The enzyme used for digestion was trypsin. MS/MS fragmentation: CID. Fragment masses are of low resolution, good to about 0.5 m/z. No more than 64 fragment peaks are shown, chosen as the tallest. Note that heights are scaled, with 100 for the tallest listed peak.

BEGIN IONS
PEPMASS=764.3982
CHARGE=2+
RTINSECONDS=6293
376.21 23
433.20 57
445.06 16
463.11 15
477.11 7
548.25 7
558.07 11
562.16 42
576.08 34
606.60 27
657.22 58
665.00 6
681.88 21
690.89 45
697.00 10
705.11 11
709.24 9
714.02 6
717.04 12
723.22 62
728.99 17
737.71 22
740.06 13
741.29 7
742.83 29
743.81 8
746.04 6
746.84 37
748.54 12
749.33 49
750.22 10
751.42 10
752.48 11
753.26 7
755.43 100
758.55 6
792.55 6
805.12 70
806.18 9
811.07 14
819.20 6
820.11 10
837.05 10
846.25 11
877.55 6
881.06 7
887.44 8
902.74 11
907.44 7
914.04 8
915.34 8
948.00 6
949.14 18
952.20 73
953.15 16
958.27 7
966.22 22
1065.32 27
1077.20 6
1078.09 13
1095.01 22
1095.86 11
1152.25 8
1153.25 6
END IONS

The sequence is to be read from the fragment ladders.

Given a precursor m/z of 764.3982 and a charge of 2+, the neutral mass equals 1526.782 Da.

y ions in order from the C-terminus, measured from water plus a proton (19.018):
y1 376.21: +357.19 = K(+229.16)
y2 433.20: +56.99 = G
y3 562.16: +128.96 = E
y4 690.89: +128.73 = E
y5 805.12: +114.23 = N
y6 952.20: +147.08 = F
y7 1065.32: +113.12 = L/I
Last y ion to MH+: 462.47 = a stretch of undetermined residues

The b series goes from the N-terminus, and its starting value is a proton (1.007):
b 463.11: +462.10 = a stretch of undetermined residues
b 576.08: +112.97 = L/I
b 723.22: +147.14 = F
b 837.05: +113.83 = N
b 966.22: +129.17 = E
b 1152.25: +186.03 = a gap that fits W, or A + D, or E + G, or S + V (order open)
Remaining mass between the last b ion and MH+ - H2O: 357.53 = K(+229.16)

Result: <gap 462.10>LFNEEGK[+229.1629], incomplete where a mass is shown. Each L may be isoleucine.

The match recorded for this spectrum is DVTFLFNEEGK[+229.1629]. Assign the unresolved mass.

462.10 = DVTF (calculated 462.211)
Total: 1526.782 Da calculated, 1526.782 Da from the precursor.

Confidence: 0.99
Assigned peaks: 376.21 is y1+; 433.20 is y2+; 445.06 is b4-H2O+; 463.11 is b4+; 558.07 is b5-H2O+; 562.16 is y3+; 576.08 is b5+; 606.60 is y8++; 657.22 is y9++; 690.89 is y4+; 705.11 is b6-H2O+; 723.22 is b6+; 755.43 is parent-H2O++; 805.12 is y5+; 806.18 is y5+ iso1; 819.20 is b7-H2O+; 820.11 is b7-NH3+; 837.05 is b7+; 949.14 is b8-NH3+; 952.20 is y6+; 953.15 is y6+ iso1; 966.22 is b8+; 1065.32 is y7+; 1077.20 is b9-H2O+; 1152.25 is b10+; 1153.25 is b10+ iso1